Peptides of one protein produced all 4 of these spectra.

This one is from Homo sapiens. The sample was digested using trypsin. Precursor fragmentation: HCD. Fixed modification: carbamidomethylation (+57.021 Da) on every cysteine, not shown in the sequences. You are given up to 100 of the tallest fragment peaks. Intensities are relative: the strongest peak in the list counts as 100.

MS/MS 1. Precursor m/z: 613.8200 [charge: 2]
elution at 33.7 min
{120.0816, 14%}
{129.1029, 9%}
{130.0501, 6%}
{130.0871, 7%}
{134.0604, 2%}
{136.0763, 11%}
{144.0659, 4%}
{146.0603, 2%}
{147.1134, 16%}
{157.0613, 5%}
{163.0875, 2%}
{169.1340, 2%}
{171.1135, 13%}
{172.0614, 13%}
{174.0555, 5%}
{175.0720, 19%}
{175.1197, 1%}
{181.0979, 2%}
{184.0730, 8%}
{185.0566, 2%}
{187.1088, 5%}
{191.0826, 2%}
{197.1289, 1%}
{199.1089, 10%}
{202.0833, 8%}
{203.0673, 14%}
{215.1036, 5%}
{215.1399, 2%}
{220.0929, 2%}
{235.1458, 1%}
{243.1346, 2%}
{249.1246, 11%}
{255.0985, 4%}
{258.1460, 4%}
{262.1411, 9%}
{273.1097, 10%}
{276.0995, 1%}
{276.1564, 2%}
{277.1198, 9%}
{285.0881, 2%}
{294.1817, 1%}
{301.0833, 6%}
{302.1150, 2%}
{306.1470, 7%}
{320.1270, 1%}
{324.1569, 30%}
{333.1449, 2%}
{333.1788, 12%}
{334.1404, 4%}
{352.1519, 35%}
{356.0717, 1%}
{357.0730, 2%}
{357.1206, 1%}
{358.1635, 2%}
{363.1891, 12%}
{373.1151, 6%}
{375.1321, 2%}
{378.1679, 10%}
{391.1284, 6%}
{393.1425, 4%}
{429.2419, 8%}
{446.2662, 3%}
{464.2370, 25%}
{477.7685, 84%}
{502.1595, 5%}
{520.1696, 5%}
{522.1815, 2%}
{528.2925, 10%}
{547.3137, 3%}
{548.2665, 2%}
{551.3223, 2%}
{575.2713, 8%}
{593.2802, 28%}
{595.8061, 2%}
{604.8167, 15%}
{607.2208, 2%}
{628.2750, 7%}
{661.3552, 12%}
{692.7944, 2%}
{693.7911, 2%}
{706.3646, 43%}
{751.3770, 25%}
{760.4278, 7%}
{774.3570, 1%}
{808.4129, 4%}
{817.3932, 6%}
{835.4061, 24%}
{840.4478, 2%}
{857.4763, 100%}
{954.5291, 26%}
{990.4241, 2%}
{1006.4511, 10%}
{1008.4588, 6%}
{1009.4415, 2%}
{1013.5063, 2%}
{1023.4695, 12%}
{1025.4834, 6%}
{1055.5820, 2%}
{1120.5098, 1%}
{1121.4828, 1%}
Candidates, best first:
  [+42.0106]-ETPPVNTIGEK	0.99
Peak assignments: 129.1029: y1-H2O | 130.0871: y1-NH3 | 144.0659: a1 | 147.1134: y1 | 169.1340: int PV-CO | 171.1135: int IG | 172.0614: b1 | 181.0979: int TP-H2O | 197.1289: int PV | 199.1089: int TP | 215.1399: int TI | 255.0985: b2-H2O | 258.1460: y2-H2O | 273.1097: b2 | 276.1564: y2 | 294.1817: int PPV | 333.1788: y3 | 352.1519: b3-H2O | 429.2419: y8++ | 446.2662: y4 | 477.7685: y9++ | 528.2925: y10++ | 547.3137: y5 | 604.8167: prec-H2O++ | 661.3552: y6 | 760.4278: y7 | 840.4478: y8-NH3 | 857.4763: y8 | 954.5291: y9 | 1055.5820: y10
Apparently also in the isolation window: DSWELETSEK (2+), giving 203.0673: b2 | 363.1891: y3 | 464.2370: y4 | 593.2802: y5 | 706.3646: y6 | 835.4061: y7

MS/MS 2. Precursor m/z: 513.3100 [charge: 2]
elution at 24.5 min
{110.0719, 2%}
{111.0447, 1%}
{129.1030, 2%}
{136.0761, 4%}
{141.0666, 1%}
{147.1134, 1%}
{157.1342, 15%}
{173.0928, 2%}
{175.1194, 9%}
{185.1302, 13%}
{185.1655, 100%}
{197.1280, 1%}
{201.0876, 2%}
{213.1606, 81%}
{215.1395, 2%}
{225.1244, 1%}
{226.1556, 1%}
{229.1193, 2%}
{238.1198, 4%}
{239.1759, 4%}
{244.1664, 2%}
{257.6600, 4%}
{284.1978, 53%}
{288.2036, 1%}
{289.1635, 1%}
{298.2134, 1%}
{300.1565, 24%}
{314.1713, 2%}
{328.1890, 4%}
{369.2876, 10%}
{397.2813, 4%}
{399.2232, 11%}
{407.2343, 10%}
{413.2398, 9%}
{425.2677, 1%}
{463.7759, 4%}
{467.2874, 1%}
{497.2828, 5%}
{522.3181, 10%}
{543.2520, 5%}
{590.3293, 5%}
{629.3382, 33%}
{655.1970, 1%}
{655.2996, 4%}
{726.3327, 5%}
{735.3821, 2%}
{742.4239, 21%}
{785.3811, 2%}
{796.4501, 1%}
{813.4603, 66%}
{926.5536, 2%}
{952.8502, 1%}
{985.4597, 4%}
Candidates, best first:
  VLAIDPKNR	0.99
Peak assignments: 157.1342: int LA-CO | 175.1194: y1 | 185.1302: int LA | 185.1655: a2 | 213.1606: b2 | 226.1556: int PK | 229.1193: int ID | 257.6600: y4++ | 284.1978: b3 | 289.1635: y2 | 298.2134: int LAI | 300.1565: int AID | 369.2876: a4 | 397.2813: b4 | 407.2343: y7++ | 413.2398: int LAID | 463.7759: y8++ | 497.2828: y4-NH3 | 629.3382: y5 | 742.4239: y6 | 813.4603: y7 | 926.5536: y8

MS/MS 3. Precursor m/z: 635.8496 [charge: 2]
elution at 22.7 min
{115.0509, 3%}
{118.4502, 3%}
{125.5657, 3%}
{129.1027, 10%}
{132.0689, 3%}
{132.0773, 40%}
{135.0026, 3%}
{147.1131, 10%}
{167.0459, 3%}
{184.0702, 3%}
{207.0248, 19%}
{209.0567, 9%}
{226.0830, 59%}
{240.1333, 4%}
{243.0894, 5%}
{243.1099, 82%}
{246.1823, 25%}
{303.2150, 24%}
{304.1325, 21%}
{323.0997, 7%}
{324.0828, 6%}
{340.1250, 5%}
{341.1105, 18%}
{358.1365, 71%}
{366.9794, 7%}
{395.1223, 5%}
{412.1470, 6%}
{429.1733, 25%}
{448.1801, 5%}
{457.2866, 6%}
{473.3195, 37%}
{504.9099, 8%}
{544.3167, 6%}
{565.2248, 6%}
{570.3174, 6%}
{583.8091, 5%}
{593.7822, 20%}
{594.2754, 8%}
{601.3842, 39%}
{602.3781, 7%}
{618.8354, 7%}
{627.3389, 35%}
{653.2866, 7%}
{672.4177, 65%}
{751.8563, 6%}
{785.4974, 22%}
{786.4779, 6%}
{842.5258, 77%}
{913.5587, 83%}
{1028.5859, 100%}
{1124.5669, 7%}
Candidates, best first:
  NQDAGLAQGLRK	0.99
Peak assignments: 129.1027: y1-H2O | 147.1131: y1 | 226.0830: b2-NH3 | 243.1099: b2 | 303.2150: y2 | 340.1250: b3-H2O | 341.1105: b3-NH3 | 358.1365: b3 | 412.1470: b4-NH3 | 429.1733: b4 | 457.2866: y9++ | 473.3195: y4 | 570.3174: y11-NH3++ | 601.3842: y5 | 627.3389: prec-NH3++ | 653.2866: b7-NH3 | 672.4177: y6 | 785.4974: y7 | 842.5258: y8 | 913.5587: y9 | 1028.5859: y10

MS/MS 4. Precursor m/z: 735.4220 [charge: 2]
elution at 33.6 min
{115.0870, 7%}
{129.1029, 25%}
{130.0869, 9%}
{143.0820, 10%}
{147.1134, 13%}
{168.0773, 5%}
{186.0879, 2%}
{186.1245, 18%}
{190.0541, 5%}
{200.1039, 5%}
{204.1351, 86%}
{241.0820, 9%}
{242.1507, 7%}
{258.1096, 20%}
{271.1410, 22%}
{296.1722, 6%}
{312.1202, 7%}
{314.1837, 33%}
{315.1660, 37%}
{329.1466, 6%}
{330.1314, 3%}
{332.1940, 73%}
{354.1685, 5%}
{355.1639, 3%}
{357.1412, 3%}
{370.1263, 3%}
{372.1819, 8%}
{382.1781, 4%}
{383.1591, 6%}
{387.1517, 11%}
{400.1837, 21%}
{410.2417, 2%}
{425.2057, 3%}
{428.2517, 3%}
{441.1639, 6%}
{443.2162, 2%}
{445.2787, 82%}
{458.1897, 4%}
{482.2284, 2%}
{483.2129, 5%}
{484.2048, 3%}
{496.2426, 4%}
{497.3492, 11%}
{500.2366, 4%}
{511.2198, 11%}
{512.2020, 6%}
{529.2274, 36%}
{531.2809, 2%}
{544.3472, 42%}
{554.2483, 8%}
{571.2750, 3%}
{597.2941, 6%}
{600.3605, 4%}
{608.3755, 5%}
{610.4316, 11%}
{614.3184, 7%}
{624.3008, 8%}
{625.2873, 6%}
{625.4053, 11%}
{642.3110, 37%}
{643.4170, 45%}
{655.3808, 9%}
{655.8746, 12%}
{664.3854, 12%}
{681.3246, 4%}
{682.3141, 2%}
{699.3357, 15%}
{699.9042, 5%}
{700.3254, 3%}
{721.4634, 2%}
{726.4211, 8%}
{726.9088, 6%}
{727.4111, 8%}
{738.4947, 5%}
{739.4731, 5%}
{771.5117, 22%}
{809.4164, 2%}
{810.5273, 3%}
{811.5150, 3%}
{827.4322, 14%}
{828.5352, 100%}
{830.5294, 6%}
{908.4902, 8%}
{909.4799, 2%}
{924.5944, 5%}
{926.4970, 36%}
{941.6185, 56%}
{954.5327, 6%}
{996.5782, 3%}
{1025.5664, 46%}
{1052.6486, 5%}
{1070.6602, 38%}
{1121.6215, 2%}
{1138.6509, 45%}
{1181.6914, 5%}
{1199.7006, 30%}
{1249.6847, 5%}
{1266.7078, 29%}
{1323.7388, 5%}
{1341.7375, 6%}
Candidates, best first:
  AAQEELGKVVIQGK	0.99
Peak assignments: 115.0870: a2 | 129.1029: y1-H2O | 130.0869: y1-NH3 | 143.0820: b2 | 147.1134: y1 | 186.0879: int QG | 186.1245: y2-H2O | 200.1039: int AQ | 204.1351: y2 | 242.1507: int IQ | 258.1096: int QE | 271.1410: b3 | 314.1837: y3-H2O | 315.1660: y3-NH3 | 329.1466: int AQE | 332.1940: y3 | 382.1781: b4-H2O | 383.1591: b4-NH3 | 387.1517: int QEE | 400.1837: b4 | 428.2517: y4-NH3 | 445.2787: y4 | 458.1897: int AQEE | 500.2366: int QEEL | 511.2198: b5-H2O | 512.2020: b5-NH3 | 529.2274: b5 | 544.3472: y5 | 600.3605: y11++ | 614.3184: a6 | 624.3008: b6-H2O | 625.2873: b6-NH3 | 642.3110: b6 | 643.4170: y6 | 655.3808: y12-H2O++ | 655.8746: y12-NH3++ | 664.3854: y12++ | 681.3246: b7-H2O | 699.3357: b7 | 699.9042: y13++ | 726.4211: prec-H2O++ | 726.9088: prec-NH3++ | 727.4111: prec-NH3++ 13C | 771.5117: y7 | 809.4164: b8-H2O | 827.4322: b8 | 828.5352: y8 | 908.4902: b9-H2O | 924.5944: y9-NH3 | 926.4970: b9 | 941.6185: y9 | 1025.5664: b10 | 1052.6486: y10-H2O | 1070.6602: y10 | 1121.6215: b11-NH3 | 1138.6509: b11 | 1181.6914: y11-H2O | 1199.7006: y11 | 1249.6847: b12-NH3 | 1266.7078: b12 | 1323.7388: b13

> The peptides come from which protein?
FK506-binding protein-like (FKBPL, Q9UIM3).

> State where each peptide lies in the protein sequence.
ETPPVNTIGEK (2-12), VLAIDPKNR (312-320), AAQEELGKVVIQGK (321-334), NQDAGLAQGLRK (335-346).

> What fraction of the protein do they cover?
That is 46 of 349 residues, so 13%.